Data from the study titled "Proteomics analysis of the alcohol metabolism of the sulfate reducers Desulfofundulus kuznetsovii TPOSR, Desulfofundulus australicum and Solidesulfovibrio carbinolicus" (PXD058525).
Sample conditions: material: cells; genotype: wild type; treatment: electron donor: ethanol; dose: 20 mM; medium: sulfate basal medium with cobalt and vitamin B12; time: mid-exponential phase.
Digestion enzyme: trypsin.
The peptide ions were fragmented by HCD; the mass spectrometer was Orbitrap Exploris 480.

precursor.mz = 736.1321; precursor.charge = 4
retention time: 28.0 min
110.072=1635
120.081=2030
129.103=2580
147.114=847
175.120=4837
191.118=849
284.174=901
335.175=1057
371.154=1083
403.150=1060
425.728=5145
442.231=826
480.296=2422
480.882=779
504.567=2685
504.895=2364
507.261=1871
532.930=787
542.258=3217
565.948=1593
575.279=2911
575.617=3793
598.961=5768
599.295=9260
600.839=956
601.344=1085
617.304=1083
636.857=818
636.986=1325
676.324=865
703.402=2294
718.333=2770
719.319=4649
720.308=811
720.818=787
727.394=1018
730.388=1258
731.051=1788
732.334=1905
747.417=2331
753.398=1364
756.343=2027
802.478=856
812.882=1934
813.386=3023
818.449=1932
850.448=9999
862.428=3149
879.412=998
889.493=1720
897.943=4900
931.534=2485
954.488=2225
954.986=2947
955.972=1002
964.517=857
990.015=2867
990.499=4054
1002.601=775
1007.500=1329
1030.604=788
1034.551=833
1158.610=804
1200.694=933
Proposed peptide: ERETVAYHEMGHALVALALPGTDPVHK - very likely
Modified residues: none
Elemental formula: C130H205N37O39S
Calculated mass: 2940.4916 Da
Precursor error: +2.6 ppm
Source protein: ATP-dependent zinc metalloprotease FtsH (ftsH, A0A4P6HJ08)
Residues: 413-439
Observed mass: 2940.499 Da
Stretches of unproven order: E1-H12, G21-D23, P24-V25
Peaks accounted for: y8 = 850.448, b16^3+ M+1 = 599.295, b16^3+ = 598.961, y8^2+ = 425.728, b16^2+ = 897.943, b15^3+ M+1 = 575.617, b14^3+ = 542.258, b15^2+ = 862.428, b14^2+ M+1 = 813.386, b17^2+ M+1 = 954.986, b15^3+ = 575.279, b18^2+ = 990.015, b13^3+ = 504.567, y1-H2O = 129.103, y4 = 480.296, b17^2+ = 954.488, b13^2+ = 756.343, b14^2+ = 812.882, imm H = 110.072, y7 = 753.398, b20^3+ = 730.388, y12-NH3^2+ = 601.344, y12-H2O^2+ = 600.839, y12-H2O = 1200.694, y2 = 284.174, y1 = 147.114, y10 = 1034.551, b12^2+ = 720.818, b12^3+ = 480.882